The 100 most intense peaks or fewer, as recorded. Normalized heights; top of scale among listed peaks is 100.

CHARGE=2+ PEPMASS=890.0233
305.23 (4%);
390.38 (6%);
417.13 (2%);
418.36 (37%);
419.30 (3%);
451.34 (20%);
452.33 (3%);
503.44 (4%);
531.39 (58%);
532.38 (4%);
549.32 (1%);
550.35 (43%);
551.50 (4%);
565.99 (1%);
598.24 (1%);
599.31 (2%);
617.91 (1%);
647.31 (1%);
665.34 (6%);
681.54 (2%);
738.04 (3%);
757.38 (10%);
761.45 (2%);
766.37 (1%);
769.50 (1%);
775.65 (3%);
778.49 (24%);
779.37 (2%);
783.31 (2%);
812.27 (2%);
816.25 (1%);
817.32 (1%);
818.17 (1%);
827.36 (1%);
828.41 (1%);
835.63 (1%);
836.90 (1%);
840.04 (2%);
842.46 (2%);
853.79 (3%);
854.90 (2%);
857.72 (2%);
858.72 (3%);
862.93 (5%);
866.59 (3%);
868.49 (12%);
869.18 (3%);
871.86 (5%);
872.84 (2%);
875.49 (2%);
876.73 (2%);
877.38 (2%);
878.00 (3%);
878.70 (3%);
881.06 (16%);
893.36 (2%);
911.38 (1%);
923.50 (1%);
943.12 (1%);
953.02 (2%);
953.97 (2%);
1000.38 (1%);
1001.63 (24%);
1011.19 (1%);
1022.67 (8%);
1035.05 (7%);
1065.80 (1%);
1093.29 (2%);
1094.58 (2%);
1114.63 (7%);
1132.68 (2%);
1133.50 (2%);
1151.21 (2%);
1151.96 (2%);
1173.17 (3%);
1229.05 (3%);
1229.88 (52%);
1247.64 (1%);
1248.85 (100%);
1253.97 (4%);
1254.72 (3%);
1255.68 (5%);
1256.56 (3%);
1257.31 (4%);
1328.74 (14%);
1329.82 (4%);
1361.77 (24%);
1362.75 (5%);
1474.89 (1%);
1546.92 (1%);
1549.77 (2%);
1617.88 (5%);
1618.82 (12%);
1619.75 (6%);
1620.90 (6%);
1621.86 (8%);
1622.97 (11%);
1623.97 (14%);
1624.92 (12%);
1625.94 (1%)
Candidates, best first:
#1 [TMTpro]-LLPEEDLDVK[TMTpro], probability 99%
PTMs: a TMTpro tag on the N-terminus and a TMTpro tag on K10
Protein match: Mitotic checkpoint serine/threonine-protein kinase BUB1 beta (BUB1B, O60566)
Protein's organism: Homo sapiens
Residues the ladder does not order: P3-E4, E5-D6
Peak identities:
451.34 y1
550.35 y2
665.34 y3
778.49 y4
1022.67 y6
1248.85 y8
1361.77 y9
418.36 b1
531.39 b2
757.38 b4
1001.63 b6
1114.63 b7
1328.74 b9
875.49 y5-H2O
868.49 b5-H2O
390.38 a1
503.44 a2
881.06 precursor-H2O++
419.30 b1 iso1
452.33 y1 iso1
551.50 y2 iso1
779.37 y4 iso1
1329.82 b9 iso1
1362.75 y9 iso1

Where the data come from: This sample is of Homo sapiens origin. Urea lysis, reduction/alkylation, LysC/trypsin digestion, TMTpro 16-plex labelling, high-pH RP fractionation (24 proteome fractions; Fe-NTA then TiO2 phosphoenrichment), nanoLC C18 120 min on Orbitrap Fusion Lumos, SPS-MS3 for proteome, HCD MS2 for phosphoproteome. Conditions of this sample: material: cultured cells; health: pancreatic ductal adenocarcinoma (KRAS mutant); extract: total peptides (global proteome); multiplexed conditions: SCH772984 1 uM vs vehicle (DMSO), 1 h and 24 h; fraction: 15. Digestion enzyme: trypsin. Spectra from Orbitrap Fusion Lumos, fragmentation method CID. Expect fragment mass errors of up to 0.5 m/z.